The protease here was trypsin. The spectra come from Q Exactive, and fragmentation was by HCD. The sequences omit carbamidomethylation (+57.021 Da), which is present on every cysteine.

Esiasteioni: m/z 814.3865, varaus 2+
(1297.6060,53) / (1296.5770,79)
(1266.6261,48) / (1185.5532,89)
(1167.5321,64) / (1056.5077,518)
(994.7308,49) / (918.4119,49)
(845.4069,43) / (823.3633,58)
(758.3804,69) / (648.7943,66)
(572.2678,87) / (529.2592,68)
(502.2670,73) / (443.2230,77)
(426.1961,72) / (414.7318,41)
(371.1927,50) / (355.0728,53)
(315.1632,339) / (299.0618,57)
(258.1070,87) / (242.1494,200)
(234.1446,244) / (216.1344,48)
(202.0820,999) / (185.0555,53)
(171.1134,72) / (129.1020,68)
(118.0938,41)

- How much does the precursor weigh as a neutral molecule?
  The expression (m/z − 1.00728) × 2 evaluates to 1626.758 Da.

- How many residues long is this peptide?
  The peptide has 15 residues.

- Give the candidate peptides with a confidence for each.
  SNIQEPNSHNSSVSK (0.99)

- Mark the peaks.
  234.1446  y2
758.3804  y7
845.4069  y8
1056.5077  y10
1185.5532  y11
202.0820  b2
315.1632  b3
443.2230  b4
572.2678  b5
129.1020  y1-H2O
216.1344  y2-H2O
1167.5321  y11-H2O
1296.5770  y12-NH3
648.7943  y12-NH3(2+)
185.0555  b2-NH3
426.1961  b4-NH3
242.1494  internal IQ
258.1070  internal QE
371.1927  internal IQE

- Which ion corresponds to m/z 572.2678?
  m/z 572.2678 corresponds to b5, i.e. the first 5 residues (SNIQE), charge 1+.

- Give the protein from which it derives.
  Srp40 C-terminal domain-containing protein (TRIADDRAFT_59313, B3S4R0, Trichoplax adhaerens), residues 329 to 343.

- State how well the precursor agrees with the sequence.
  Error -0.8 ppm vs. calculated m/z 814.3872.

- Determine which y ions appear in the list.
  y2, y7, y8, y10 and y11.